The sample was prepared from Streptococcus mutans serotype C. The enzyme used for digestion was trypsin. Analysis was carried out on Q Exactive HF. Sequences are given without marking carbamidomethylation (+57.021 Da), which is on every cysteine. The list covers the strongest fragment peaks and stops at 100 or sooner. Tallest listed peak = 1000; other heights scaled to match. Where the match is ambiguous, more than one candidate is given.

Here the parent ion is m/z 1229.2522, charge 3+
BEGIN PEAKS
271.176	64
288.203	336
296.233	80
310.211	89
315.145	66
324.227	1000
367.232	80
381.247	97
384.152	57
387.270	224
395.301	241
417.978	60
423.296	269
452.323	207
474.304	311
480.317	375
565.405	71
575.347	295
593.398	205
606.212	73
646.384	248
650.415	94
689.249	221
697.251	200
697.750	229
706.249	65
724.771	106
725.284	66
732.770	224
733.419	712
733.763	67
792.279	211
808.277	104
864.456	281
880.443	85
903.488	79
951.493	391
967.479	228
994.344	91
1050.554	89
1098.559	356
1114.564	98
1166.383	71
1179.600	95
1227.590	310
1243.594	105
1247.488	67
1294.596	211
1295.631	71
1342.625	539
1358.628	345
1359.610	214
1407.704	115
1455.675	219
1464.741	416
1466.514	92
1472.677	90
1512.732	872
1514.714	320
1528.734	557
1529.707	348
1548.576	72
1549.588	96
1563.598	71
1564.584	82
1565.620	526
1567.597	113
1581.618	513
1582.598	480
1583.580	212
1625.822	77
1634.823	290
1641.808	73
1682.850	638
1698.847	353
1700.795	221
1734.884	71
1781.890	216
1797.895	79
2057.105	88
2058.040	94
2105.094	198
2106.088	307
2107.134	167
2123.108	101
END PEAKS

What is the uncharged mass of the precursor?
Result 3684.735 Da; calc: (m/z − 1.00728) × 3.

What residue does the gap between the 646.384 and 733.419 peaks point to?
The separation is 87.035, consistent with serine (S) at residue mass 87.032.

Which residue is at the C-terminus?
Arginine (R)

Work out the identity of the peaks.
288.203,y2
387.270,y3
474.304,y4
575.347,y5
646.384,y6
733.419,y7
864.456,y8
951.493,y9
1098.559,y10
1227.590,y11
1342.625,y12
1512.732,y14
1625.822,y15
1682.850,y16
1781.890,y17
2105.094,y20
315.145,b3
606.212,b5
792.279,b7
1581.618,b15
271.176,y2-NH3
1563.598,b15-H2O
1564.584,b15-NH3
310.211,VPL internal
324.227,PLL internal
381.247,AVPL internal
423.296,VPLL internal
480.317,PLLVG internal
593.398,PLLVGI internal
2106.088,y20 isotope

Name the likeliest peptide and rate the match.
WAGMCGEM(+15.99)AGDQTAVPLLVGIGLDEFSMSATSVLR 90%; WAGM(+15.99)CGEMAGDQTAVPLLVGIGLDEFSMSATSVLR 5%